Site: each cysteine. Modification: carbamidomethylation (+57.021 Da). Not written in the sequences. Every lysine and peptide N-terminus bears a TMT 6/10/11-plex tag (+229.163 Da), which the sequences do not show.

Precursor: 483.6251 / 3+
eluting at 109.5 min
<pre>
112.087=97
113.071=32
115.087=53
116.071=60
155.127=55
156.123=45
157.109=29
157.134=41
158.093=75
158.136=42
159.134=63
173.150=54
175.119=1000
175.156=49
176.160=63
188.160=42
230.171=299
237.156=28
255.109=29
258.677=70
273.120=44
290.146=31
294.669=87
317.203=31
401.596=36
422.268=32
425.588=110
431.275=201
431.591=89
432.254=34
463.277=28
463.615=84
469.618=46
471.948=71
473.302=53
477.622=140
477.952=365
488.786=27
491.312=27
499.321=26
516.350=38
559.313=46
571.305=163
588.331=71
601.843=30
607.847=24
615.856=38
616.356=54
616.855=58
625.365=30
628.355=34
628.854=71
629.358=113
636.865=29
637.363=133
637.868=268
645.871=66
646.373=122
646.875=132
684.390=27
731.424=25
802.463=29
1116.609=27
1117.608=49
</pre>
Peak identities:
y(1) +R: 175.119
y(2) +D: 290.146
y(5)(2+) +LTK: 431.275
y(6)(2+) +N(+0.98): 488.786
b(1) +S: 317.203
b(2) +R: 473.302
b(2)(2+): 237.156
b(3) +N(+0.98): 588.331
b(3)(2+): 294.669
b(5) +LT: 802.463
y(1)-18: 157.109
y(1)-17: 158.093
y(2)-17: 273.120
y(4)-17: 731.424
y(5)-18(2+): 422.268
b(3)-17: 571.305
b(4)-17: 684.390
p-18(3+): 477.622
p-17(3+): 477.952
immonium R-17: 112.087
tag ion: 230.171
Best hit: SRN(+0.98)LTKDR, probability 99%
PTMs: deamidation on N3; Formula: C55[13C]8H111N17[15N]2O19; Bonds covered: 6 of 7; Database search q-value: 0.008; From protein: Ribonuclease pancreatic (RNASE1, P61823); Location: 58-65; Organism: Bos taurus; Precursor neutral mass: 1447.853 Da; Stretches of unproven order: L4-T5

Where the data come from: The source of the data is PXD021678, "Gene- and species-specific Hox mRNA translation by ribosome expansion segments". Species: Mus musculus. Conditions of this sample: strain: C3H/10T1/2; material: cell lysate; extract: 4xS1m aptamer RNA pulldown, RNase A eluate. Digestion of the proteins employed trypsin. For these measurements the instrument was LTQ Orbitrap Elite and fragmentation was done by HCD.